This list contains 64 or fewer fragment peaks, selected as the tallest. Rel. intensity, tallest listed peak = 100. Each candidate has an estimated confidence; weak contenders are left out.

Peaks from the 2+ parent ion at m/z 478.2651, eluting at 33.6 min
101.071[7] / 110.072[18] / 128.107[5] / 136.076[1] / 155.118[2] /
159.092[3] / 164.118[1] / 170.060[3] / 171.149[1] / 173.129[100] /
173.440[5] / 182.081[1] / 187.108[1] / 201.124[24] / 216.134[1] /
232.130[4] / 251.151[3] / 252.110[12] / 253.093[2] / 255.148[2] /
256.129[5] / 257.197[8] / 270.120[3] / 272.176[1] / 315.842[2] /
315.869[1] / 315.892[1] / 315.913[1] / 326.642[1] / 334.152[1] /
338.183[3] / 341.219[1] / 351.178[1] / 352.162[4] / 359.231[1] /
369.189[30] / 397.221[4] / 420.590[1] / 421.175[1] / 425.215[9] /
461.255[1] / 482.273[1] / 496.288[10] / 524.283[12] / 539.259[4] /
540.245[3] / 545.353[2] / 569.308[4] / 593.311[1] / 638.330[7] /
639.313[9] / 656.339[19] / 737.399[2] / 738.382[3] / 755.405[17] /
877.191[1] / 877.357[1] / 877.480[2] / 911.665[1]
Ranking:
1. TVVSSIHNV 0.99
Calculated monoisotopic mass: 954.5134 Da
Precursor error: +2.3 ppm
Explained intensity: 71%
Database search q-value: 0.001
From protein: WD repeat and FYVE domain-containing protein 3 (WDFY3, Q8IZQ1)
Species: Homo sapiens
Measured neutral mass: 954.516 Da
Order taken from the database: T1-V2, N8-V9
Labelled peaks: H immonium (110.072), a2 (173.129), int. VS (187.108), b2 (201.124), y2 (232.130), int. IH (251.151), int. HN (252.110), int. SIH (338.183), y3-H2O (351.178), y3-NH3 (352.162), y3 (369.189), int. SSIH (425.215), y4 (482.273), y5 (569.308), y6-H2O (638.330), y6-NH3 (639.313), y6 (656.339), y7-H2O (737.399), y7-NH3 (738.382), y7 (755.405)

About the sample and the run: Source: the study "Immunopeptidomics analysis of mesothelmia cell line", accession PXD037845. The sample is from Homo sapiens. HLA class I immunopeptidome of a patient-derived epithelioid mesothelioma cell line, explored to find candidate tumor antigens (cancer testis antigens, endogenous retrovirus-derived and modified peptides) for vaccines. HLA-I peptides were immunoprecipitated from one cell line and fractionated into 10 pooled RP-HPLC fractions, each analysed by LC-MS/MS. The peptides went into the measurement without being digested by a protease. Tandem mass spectra were obtained on Orbitrap Fusion.